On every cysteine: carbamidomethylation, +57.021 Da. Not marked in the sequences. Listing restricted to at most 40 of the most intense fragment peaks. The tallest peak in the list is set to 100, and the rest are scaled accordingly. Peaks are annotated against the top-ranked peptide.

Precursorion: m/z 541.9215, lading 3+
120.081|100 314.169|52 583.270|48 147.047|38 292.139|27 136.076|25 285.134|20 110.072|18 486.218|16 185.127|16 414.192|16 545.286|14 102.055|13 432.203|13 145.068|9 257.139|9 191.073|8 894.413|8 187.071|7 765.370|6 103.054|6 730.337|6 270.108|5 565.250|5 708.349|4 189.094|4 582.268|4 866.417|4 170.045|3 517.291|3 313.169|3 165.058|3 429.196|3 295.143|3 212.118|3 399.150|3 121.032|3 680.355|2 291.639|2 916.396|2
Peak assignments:
ion	m/z
immonium E	102.055
immonium H	110.072
immonium F	120.081
immonium Y	136.076
y1	185.127
int GE	187.071
a2	257.139
int PGD	270.108
b2	285.134
y5^2+	292.139
int FF	295.143
y2	314.169
int PGDE	399.150
b3-18	414.192
y3	429.196
b3	432.203
y4	486.218
a4	517.291
b4	545.286
y5	583.270
a5	680.355
b5	708.349
y6	730.337
b6	765.370
a7	866.417
b7	894.413
y8	916.396
Matches:
1. HFFLYGEFPGDER[Label:13C(6)15N(4)] (near certain)
Theoretical neutral mass: 1622.7393 Da
Precursor error: +2.1 ppm
Matched intensity: 83%
Cleavages seen: 11 of 12
Protein match: DNA repair protein XRCC1 (XRCC1, P18887)
Position in protein: 547-559
Residues the ladder does not order: H1-F2

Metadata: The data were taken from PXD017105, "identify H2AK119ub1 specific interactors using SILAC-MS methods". The sample was sourced from Homo sapiens. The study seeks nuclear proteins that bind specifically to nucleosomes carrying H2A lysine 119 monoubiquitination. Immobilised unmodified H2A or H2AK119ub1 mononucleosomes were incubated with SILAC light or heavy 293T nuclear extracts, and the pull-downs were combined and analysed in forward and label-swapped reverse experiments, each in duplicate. Experimental condition: strain: HEK293T; material: nuclear extract pull-down; extract: mononucleosome pull-down, in-gel digest; bait: H2AK119ub1 mononucleosome and unmodified H2A mononucleosome mixed. The proteins were cleaved with trypsin. Note that the data were acquired on Q Exactive with HCD fragmentation.